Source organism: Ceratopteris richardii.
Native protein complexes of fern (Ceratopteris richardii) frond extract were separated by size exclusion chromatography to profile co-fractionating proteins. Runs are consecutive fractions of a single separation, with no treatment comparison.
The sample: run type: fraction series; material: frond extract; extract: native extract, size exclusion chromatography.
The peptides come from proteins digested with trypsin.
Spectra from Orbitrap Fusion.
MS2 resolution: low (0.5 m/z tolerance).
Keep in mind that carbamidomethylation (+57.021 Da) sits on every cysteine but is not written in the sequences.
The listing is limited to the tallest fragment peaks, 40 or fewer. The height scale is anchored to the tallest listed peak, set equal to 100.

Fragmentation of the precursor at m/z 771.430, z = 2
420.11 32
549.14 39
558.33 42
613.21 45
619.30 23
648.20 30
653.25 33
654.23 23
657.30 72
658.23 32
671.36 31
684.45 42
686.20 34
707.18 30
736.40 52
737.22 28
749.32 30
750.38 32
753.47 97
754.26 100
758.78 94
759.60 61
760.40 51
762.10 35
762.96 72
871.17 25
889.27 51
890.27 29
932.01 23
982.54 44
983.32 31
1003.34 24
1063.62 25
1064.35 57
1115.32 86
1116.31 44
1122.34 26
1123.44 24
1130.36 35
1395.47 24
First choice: GLQLQLLQVESGEK [near certain, 99%]
Modified residues: none | Share of listed intensity explained: 22% | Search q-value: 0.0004 | Protein: Cysteine proteinase inhibitor (KP509_10G042200, A0A8T2U1A7) | Taxon: Ceratopteris richardii | Measured neutral mass: 1540.845 Da
Ions assigned: [(420.11, "y4+"), (549.14, "y5+"), (648.20, "y6+"), (653.25, "b6+"), (686.20, "y12++"), (762.10, "prec-H2O++"), (889.27, "y8+"), (890.27, "y8+ 13C"), (1122.34, "b10+"), (1130.36, "y10+"), (1395.47, "b13+")]